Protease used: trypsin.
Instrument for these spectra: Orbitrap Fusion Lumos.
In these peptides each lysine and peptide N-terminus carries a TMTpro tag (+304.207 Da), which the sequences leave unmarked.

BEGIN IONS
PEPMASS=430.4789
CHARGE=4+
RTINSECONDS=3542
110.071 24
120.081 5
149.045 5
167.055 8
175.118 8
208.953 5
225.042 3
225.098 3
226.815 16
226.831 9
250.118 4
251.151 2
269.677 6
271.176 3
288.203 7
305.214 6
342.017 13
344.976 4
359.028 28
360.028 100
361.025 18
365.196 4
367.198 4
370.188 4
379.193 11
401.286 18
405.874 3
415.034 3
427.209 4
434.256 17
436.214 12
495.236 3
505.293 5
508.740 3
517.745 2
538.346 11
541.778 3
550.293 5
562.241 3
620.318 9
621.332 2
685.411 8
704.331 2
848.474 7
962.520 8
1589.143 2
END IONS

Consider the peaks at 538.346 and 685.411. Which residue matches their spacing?
Peak-to-peak difference 147.065; matches phenylalanine (F), residue mass 147.068.

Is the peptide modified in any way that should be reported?
Yes, the peptide is modified: deamidation on N3.

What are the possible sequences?
EAN[Deamidated]HNYFHLLR (prob. 99%)

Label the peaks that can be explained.
Imm-H at 110.07; Imm-F at 120.08; y1+ at 175.12; internal-HL at 251.15; y4++ at 269.68; y2-NH3+ at 271.18; y2+ at 288.20; cleaved tag at 305.21; y8+++ at 367.20; b4-H2O++ at 370.19; b4++ at 379.19; y3+ at 401.29; b5-H2O++ at 427.21; b1+ at 434.26; b5++ at 436.21; b2+ at 505.29; b6-H2O++ at 508.74; b6++ at 517.75; y4+ at 538.35; y8-NH3++ at 541.78; y8++ at 550.29; internal-HNYF at 562.24; b3+ at 620.32; y5+ at 685.41; y6+ at 848.47; y7+ at 962.52